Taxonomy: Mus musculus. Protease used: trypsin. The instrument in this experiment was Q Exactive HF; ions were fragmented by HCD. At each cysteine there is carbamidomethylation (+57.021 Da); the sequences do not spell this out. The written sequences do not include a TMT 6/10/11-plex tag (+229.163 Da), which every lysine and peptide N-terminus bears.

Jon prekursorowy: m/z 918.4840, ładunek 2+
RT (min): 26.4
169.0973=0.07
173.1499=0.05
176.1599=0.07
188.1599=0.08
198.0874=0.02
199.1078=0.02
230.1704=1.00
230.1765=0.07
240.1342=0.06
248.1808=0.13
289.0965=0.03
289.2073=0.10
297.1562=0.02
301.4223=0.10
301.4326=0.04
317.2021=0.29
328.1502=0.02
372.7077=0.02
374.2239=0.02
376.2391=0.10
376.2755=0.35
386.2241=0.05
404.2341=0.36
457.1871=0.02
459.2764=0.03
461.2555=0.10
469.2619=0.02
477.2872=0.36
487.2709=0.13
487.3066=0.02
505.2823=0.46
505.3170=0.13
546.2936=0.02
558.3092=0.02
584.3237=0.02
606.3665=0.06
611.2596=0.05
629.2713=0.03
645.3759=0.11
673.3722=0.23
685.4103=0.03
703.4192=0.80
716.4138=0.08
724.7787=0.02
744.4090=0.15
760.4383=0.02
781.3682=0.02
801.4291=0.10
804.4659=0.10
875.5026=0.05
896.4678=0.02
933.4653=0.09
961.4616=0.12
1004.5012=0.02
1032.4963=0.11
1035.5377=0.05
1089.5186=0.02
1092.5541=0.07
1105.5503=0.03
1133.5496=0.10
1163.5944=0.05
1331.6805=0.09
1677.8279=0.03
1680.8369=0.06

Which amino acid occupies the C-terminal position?
Lysine (K).

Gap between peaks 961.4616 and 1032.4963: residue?
Observed difference: 71.0347. Matching residue: alanine (A). Residue mass: 71.0371.

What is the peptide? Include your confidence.
- SSTPAAGCATPTEK (confidence 99%)

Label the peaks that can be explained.
169.0973,int(PA)
199.1078,int(TP)
230.1704,cleaved tag
240.1342,int(PAA)
289.0965,int(AGC)
289.2073,a1
297.1562,int(PAAG)
317.2021,b1
328.1502,int(PTE)
376.2391,a2
376.2755,y1
386.2241,b2-H2O
404.2341,b2
457.1871,int(PAAGC)
477.2872,a3
487.2709,b3-H2O
487.3066,y2-H2O
505.2823,b3
505.3170,y2
584.3237,b4-H2O
606.3665,y3
645.3759,a5
673.3722,b5
685.4103,y4-H2O
703.4192,y4
716.4138,a6
744.4090,b6
801.4291,b7
804.4659,y5
875.5026,y6
933.4653,a8
961.4616,b8
1004.5012,a9
1032.4963,b9
1035.5377,y7
1092.5541,y8
1105.5503,a10
1133.5496,b10
1163.5944,y9
1331.6805,y11

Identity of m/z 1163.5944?
m/z 1163.5944 is due to y9, that is, the last 9 residues (AGCATPTEK), charge 1+.

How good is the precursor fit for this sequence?
The error is +1.8 ppm relative to the theoretical m/z of 918.4823.

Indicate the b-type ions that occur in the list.
b1, b2, b3, b5, b6, b7, b8, b9 and b10.